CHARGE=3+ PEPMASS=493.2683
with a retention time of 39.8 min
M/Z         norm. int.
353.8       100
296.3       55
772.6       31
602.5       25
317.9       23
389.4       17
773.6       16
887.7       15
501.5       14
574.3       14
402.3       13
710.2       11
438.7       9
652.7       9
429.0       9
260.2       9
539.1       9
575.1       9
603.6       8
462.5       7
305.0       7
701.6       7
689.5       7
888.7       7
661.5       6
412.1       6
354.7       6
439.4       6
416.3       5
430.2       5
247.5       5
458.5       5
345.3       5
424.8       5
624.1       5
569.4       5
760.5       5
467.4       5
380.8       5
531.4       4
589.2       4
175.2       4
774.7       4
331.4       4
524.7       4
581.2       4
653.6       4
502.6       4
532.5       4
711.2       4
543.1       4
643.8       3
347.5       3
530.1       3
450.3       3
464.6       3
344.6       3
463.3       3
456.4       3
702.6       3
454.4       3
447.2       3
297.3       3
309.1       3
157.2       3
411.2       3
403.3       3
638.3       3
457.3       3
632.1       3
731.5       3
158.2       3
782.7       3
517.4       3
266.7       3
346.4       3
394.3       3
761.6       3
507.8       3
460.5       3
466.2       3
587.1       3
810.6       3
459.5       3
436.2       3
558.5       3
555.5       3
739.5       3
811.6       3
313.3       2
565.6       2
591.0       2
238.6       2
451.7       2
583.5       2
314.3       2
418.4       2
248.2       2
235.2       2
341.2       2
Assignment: RRYDDAVTVAVGR (99%)
Theoretical neutral mass: 1476.7797 Da; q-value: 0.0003; From protein: Cobalt-precorrin 5A hydrolase (cbiG, A0A8T5CAB2); Protein's organism: Haloferax volcanii; Order taken from the database: R1-D4, V11-G12
Peak identities: 353.8 = b5^2, 296.3 = b4^2 or b2-17, 772.6 = y8, 602.5 = y6, 389.4 = b6^2, 773.6 = y8 iso1, 887.7 = y9, 501.5 = y5, 402.3 = y4, 438.7 = b7^2, 652.7 = b12^2 or y12-18^2, 260.2 = b6^3, 539.1 = b9^2, 603.6 = y6 iso1, 701.6 = y7, 888.7 = y9 iso1, 175.2 = y1, 331.4 = y3, 502.6 = y5 iso1, 702.6 = y7 iso1, 403.3 = y4 iso1

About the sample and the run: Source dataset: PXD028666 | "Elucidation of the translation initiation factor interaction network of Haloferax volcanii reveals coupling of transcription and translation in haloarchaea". The biological material was derived from Haloferax volcanii. Recorded for this sample: material: cytoplasmic extract, nickel affinity eluate; extract: His6-tag co-affinity isolation, tryptic digest. Proteolysis was carried out with trypsin. Instrument: LTQ Orbitrap Velos, CID. Fragments were measured at unit resolution, so match them within 0.5 m/z.